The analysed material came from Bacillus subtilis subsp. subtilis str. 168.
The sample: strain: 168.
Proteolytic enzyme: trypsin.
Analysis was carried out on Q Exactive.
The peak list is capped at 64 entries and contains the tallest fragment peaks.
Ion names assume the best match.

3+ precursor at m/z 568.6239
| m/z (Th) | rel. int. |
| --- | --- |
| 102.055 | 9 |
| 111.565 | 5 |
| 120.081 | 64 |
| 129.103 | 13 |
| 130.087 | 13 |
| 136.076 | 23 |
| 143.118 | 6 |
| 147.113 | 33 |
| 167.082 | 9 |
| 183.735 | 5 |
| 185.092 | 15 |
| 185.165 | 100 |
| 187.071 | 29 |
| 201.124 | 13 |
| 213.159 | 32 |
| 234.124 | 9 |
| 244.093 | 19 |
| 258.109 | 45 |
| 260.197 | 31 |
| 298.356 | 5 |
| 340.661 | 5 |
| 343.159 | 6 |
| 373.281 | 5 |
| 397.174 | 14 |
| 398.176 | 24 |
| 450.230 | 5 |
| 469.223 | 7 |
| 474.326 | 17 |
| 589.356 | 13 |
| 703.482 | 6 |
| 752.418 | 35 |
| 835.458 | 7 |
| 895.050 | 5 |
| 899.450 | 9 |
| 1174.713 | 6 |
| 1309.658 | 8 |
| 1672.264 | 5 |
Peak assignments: [(147.113, "y1+"), (260.197, "y2+"), (373.281, "y3+"), (474.326, "y4+"), (589.356, "y5+"), (752.418, "y6+"), (899.450, "y7+"), (450.230, "y7++"), (213.159, "b2+"), (129.103, "y1-H2O+"), (130.087, "y1-NH3+"), (835.458, "y7-CH4SO+"), (185.165, "a2+"), (244.093, "int(EN)"), (343.159, "int(VEN)"), (102.055, "imm. E"), (120.081, "imm. F"), (136.076, "imm. Y")]
Suggested sequence: LVENFTTM[Oxidation]YDTILK
ID confidence: secure, 99%
PTMs: oxidation on M8
Calculated mass: 1702.8488 Da
Matched intensity: 66%
Protein match: Large ribosomal subunit protein uL1 (rplA, Q06797)
Measured neutral mass: 1702.850 Da
Residues the ladder does not order: L1-V2, E3-T7